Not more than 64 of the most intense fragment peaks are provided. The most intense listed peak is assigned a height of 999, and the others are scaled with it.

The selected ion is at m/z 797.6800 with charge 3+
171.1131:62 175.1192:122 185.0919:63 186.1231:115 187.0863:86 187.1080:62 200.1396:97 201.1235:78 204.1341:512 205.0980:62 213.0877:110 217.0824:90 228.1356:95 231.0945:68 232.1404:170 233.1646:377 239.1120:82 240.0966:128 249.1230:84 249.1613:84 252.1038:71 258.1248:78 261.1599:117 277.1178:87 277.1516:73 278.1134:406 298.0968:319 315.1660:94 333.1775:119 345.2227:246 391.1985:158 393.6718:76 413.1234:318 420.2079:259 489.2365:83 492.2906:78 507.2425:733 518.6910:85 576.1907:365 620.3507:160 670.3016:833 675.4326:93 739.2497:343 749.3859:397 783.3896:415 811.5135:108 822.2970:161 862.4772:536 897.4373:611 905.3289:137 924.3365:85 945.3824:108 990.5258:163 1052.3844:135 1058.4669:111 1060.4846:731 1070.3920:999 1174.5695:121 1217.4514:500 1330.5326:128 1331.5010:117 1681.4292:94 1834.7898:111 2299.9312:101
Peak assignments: 204.1341 (y2 +GK), 333.1775 (y3 +E), 420.2079 (y4 +S), 507.2425 (y5 +S), 670.3016 (y6 +Y), 783.3896 (y7 +L), 897.4373 (y8 +N), 1060.4846 (y9 +Y), 298.0968 (b2 +C[+57.0215]H), 413.1234 (b3 +D), 576.1907 (b4 +Y), 739.2497 (b5 +Y), 1070.3920 (b8 +TTE), 1217.4514 (b9 +F), 1330.5326 (b10 +L), 186.1231 (y2-H2O), 187.1080 (y2-NH3), 315.1660 (y3-H2O), 489.2365 (y5-H2O), 822.2970 (b6-H2O), 1052.3844 (b8-H2O), 200.1396 (internal-NL-CO), 217.0824 (internal-SE), 228.1356 (internal-NL), 233.1646 (internal-FL-CO), 249.1230 (internal-EF-CO), 261.1599 (internal-FL), 277.1178 (internal-EF), 278.1134 (internal-YN), 391.1985 (internal-LYN)
Best match: C[+57.0215]HDYYTTEFLYNLYSSEGK via the M+1 peak
Estimated probability: 90%
Formula: C108H148N24O36S
Protein's organism: Homo sapiens
Precursor neutral mass: 2390.018 Da (M+1 peak)

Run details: Taxon: Homo sapiens. Experimental condition: material: cultured cells; fraction: HILIC fraction 13. Digestion enzyme: trypsin. Fragmentation used: HCD.